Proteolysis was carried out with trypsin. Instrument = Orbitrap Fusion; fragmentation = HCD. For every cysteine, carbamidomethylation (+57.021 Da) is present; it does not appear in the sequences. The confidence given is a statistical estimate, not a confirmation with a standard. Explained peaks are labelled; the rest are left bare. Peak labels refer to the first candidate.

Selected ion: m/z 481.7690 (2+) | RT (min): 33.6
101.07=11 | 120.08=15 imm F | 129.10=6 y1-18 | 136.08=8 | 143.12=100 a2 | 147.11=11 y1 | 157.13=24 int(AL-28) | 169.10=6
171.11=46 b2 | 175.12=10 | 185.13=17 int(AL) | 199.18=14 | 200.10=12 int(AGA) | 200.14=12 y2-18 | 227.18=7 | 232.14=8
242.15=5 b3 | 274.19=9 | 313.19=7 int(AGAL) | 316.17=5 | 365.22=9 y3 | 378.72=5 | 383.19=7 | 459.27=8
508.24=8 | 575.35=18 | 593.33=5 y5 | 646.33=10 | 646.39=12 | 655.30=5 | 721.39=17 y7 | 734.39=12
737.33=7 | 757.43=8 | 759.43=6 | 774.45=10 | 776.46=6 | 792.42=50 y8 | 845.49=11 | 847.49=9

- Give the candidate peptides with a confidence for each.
  AVAGALDFAK
Reliability: 99%

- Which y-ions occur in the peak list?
  y1, y3, y5, y7 and y8.

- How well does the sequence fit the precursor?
  m/z (calc) = 481.7689; error = +0.2 ppm.

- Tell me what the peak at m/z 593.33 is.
  The peak at m/z 593.33 is the ion y5, which here means the last 5 residues (LDFAK), charge 1+.

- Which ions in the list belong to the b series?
  b2 and b3.